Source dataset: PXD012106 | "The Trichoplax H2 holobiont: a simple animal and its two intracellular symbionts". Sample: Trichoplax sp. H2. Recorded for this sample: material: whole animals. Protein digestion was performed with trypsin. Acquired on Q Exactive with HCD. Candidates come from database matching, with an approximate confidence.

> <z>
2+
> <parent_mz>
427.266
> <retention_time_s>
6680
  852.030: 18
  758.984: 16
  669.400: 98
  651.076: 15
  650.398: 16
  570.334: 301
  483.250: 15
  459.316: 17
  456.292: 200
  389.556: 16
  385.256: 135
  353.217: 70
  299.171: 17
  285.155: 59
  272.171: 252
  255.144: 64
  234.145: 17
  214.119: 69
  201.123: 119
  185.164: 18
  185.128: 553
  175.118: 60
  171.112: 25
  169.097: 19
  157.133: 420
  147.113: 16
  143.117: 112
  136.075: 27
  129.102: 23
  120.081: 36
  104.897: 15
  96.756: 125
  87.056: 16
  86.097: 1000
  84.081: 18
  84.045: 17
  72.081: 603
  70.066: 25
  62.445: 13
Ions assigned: 70.07 = imm P, 72.08 = imm V, 86.10 = imm L/I, 87.06 = imm N, 143.12 = int AV-CO, 157.13 = a2, 171.11 = int AV, 175.12 = y1, 185.13 = b2, 214.12 = int VN, 255.14 = y2-NH3, 272.17 = y2, 285.16 = int AVN, 299.17 = int NAI, 385.26 = y3, 456.29 = y4, 570.33 = y5, 669.40 = y6
Suggested sequence: LAVNAIPR
How sure: 99%
Modified residues: none
Formula: C38H68N12O10
Explained intensity: 86%
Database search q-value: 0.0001